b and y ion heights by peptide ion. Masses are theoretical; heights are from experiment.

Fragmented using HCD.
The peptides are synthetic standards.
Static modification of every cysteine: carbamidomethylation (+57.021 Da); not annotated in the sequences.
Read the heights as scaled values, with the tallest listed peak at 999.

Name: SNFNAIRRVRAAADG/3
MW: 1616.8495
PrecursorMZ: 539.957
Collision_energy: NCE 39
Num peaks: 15
191.066 404 y2
202.082 999 b2
349.151 104 b3
408.228 100 y8(2+)
480.262 98 b8(2+)
486.278 139 y9(2+)
542.820 49 y10(2+)
560.279 57 y6
578.339 106 y11(2+)
635.360 311 y12(2+)
659.347 180 y7
678.884 163 b12(2+)
708.895 305 y13(2+)
714.403 63 b13(2+)
765.916 63 y14(2+)

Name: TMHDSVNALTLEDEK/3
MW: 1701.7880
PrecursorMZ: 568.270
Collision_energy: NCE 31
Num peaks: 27
147.113 53 y1
233.095 14 b2
276.155 245 y2
286.610 10 b5(2+)
317.158 19 y5(2+)
336.145 10 b6(2+)
367.682 25 y6(2+)
370.154 77 b3
391.182 155 y3
393.166 96 b7(2+)
424.224 14 y7(2+)
428.685 120 b8(2+)
485.181 58 b4
520.225 259 y4
535.750 32 b10(2+)
572.213 97 b5
633.309 339 y5
671.282 127 b6
734.357 999 y6
735.857 5 y13(2+)
785.325 235 b7
847.441 186 y7
856.362 512 b8
918.478 65 y8
969.446 37 b9
1032.521 21 y9
1070.494 11 b10

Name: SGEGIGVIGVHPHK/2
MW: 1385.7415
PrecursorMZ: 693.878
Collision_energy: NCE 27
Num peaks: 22
145.061 52 b2
147.113 66 y1
274.103 87 b3
284.172 59 y2
331.125 339 b4
381.224 391 y3
444.209 232 b5
501.230 59 b6
518.283 147 y4
528.819 98 y10(2+)
557.330 231 y11(2+)
600.299 185 b7
620.825 56 b13(2+)
621.851 78 y12(2+)
674.373 446 y6
713.383 95 b8
787.457 445 y7
869.473 133 b10
886.526 164 y8
943.547 999 y9
1006.532 275 b11
1240.643 71 b13

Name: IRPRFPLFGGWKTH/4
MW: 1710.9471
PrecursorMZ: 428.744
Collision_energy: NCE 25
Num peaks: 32
156.077 333 y1
193.113 36 y3(2+)
257.124 183 y2
262.177 110 b4(2+)
270.192 23 b2
286.153 145 y4(2+)
314.664 179 y5(2+)
335.711 139 b5(2+)
343.174 186 y6(2+)
343.212 19 b8(3+)
348.187 21 y9(3+)
362.219 39 b9(3+)
384.237 28 b6(2+)
385.219 306 y3
397.210 12 y10(3+)
416.709 99 y7(2+)
440.779 999 b7(2+)
443.252 35 b11(3+)
473.251 36 y8(2+)
481.595 88 y12(3+)
485.951 38 b12(3+)
514.314 286 b8(2+)
519.633 139 b13(3+)
521.777 69 y9(2+)
542.824 308 b9(2+)
571.335 611 b10(2+)
595.311 31 y10(2+)
628.320 74 y5
664.375 199 b11(2+)
685.342 133 y6
728.422 33 b12(2+)
832.410 24 y7

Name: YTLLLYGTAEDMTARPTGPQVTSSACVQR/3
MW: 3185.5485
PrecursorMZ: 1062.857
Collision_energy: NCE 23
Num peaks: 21
175.119 54 y1
265.118 52 b2
378.202 153 b3
491.286 264 b4
604.370 134 b5
744.367 43 y14(2+)
822.418 69 y15(2+)
857.936 57 y16(2+)
908.460 95 y17(2+)
973.980 119 y18(2+)
1031.494 146 y19(2+)
1096.015 178 y20(2+)
1131.534 189 y21(2+)
1182.057 207 y22(2+)
1210.568 839 y23(2+)
1232.605 34 y11
1289.627 36 y12
1292.100 999 y24(2+)
1348.642 545 y25(2+)
1405.184 117 y26(2+)
1461.726 48 y27(2+)

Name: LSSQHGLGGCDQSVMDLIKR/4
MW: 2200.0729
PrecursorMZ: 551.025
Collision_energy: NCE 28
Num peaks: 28
175.119 60 y1
201.123 178 b2
265.195 17 y4(2+)
303.214 29 y2
388.228 51 y6(2+)
416.298 21 y3
437.763 54 y7(2+)
481.279 58 y8(2+)
493.575 21 y13(3+)
529.382 31 y4
531.269 39 y14(3+)
545.308 124 y9(2+)
556.743 18 b11(2+)
595.963 125 y16(3+)
602.821 87 y10(2+)
610.294 36 b6
638.649 28 y17(3+)
644.409 64 y5
667.660 570 y18(3+)
682.837 42 y11(2+)
696.670 999 y19(3+)
711.347 75 y12(2+)
739.858 132 y13(2+)
775.449 155 y6
824.911 92 y15(2+)
874.518 89 y7
893.440 60 y16(2+)
961.550 56 y8

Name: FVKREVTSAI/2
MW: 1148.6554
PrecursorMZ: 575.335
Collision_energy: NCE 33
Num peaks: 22
132.102 999 y1
203.139 871 y2
247.144 453 b2
290.171 144 y3
330.695 41 b5(2+)
380.229 109 b6(2+)
391.219 76 y4
430.753 252 b7(2+)
452.267 310 y8(2+)
474.269 519 b8(2+)
490.287 8 y5
501.801 164 y9(2+)
509.788 980 b9(2+)
531.340 88 b4
660.383 148 b5
759.451 404 b6
775.431 167 y7
860.499 230 b7
903.526 634 y8
947.531 265 b8
1002.594 66 y9
1018.568 585 b9

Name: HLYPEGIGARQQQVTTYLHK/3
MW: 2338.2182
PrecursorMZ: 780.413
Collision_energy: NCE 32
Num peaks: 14
147.113 138 y1
251.150 999 b2
284.172 224 y2
397.256 48 y3
414.214 307 b3
560.319 41 y4
821.955 43 y14(2+)
850.466 40 y15(2+)
890.460 115 b16(2+)
963.513 652 y17(2+)
971.992 190 b17(2+)
1028.534 44 b18(2+)
1045.045 701 y18(2+)
1101.587 209 y19(2+)

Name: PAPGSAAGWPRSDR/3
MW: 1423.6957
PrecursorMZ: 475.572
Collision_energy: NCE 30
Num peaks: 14
169.097 136 b2
175.119 95 y1
315.670 5 y5(2+)
377.178 4 y3
408.709 5 y6(2+)
437.220 24 y7(2+)
472.738 43 y8(2+)
508.257 48 y9(2+)
551.773 146 y10(2+)
552.278 69 b7
580.284 487 y11(2+)
628.810 999 y12(2+)
630.332 6 y5
664.329 151 y13(2+)

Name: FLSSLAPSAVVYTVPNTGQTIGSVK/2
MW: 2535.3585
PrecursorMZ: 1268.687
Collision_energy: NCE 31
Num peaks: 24
147.113 8 y1
246.181 16 y2
261.160 73 b2
348.192 44 b3
390.235 90 y4
435.224 41 b4
548.308 36 b5
604.366 59 y6
619.345 95 b6
789.446 65 y8
874.467 29 b9
890.494 52 y9
959.518 22 y19(2+)
973.535 52 b10
1004.537 23 y10
1072.604 28 b11
1101.590 999 y11
1200.658 156 y12
1301.706 156 y13
1464.769 218 y14
1563.838 159 y15
1662.906 66 y16
1918.028 135 y19
1989.065 20 y20